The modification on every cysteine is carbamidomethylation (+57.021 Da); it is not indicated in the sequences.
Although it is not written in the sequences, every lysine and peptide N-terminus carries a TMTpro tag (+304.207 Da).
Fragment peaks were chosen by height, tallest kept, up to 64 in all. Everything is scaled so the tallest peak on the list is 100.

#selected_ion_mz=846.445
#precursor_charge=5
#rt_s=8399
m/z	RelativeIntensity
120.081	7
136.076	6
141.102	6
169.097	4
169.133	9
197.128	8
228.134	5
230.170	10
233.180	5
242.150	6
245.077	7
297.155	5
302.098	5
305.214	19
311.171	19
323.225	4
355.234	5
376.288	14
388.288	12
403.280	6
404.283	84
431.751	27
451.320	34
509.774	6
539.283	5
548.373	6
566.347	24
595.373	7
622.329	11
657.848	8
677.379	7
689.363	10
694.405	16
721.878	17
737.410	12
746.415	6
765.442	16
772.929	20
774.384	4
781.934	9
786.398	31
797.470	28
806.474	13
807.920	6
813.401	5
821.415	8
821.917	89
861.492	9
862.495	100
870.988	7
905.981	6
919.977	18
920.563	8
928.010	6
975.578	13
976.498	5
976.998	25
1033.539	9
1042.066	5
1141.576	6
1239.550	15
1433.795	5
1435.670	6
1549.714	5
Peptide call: VPPPRS[Phospho]PQAQEAPVNIDEGLTGCTIQLLPAQDK [firm, 99%]
Mods: phosphorylation on S6; Chemical formula: C169[13C]14H302N45[15N]4O60PS; Intensity explained: 78%; Cleavages seen: 16 of 32; Neutral mass: 4227.189 Da
Interpreted peaks: 141.102 -> int. AP-CO, 169.097 -> int. AP, 169.133 -> int. PV-CO, 197.128 -> int. PV, 228.134 -> int. NI, 242.150 -> int. IQ, 245.077 -> int. DE, 297.155 -> int. PQA, 302.098 -> int. DEG, 305.214 -> intact tag, 311.171 -> int. PVN, 355.234 -> int. IQL, 376.288 -> a1, 404.283 -> b1, 431.751 -> y5²⁺, 451.320 -> y1, 509.774 -> b6²⁺, 539.283 -> int. PVNID, 566.347 -> y2, 622.329 -> b8²⁺, 657.848 -> b9²⁺, 677.379 -> y3-NH3, 694.405 -> y3, 721.878 -> b10²⁺, 737.410 -> b11-H3PO4²⁺, 765.442 -> y4, 772.929 -> b12-H3PO4²⁺, 786.398 -> b11²⁺, 813.401 -> b12-NH3²⁺, 821.917 -> b12²⁺, 862.495 -> y5, 870.988 -> b14-H3PO4²⁺, 919.977 -> b14²⁺, 920.563 -> b6-H3PO4, 928.010 -> b15-H3PO4²⁺, 975.578 -> y6, 976.998 -> b15²⁺, 1033.539 -> b16²⁺, 1042.066 -> b17-H3PO4²⁺

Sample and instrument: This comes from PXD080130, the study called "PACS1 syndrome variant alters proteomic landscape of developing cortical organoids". The sample comes from Homo sapiens. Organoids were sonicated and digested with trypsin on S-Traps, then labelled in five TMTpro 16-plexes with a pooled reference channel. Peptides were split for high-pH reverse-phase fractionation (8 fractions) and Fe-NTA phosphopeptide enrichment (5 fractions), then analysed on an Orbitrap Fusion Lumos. Digestion of the proteins employed trypsin. Instrument and fragmentation method: Orbitrap Fusion Lumos, HCD.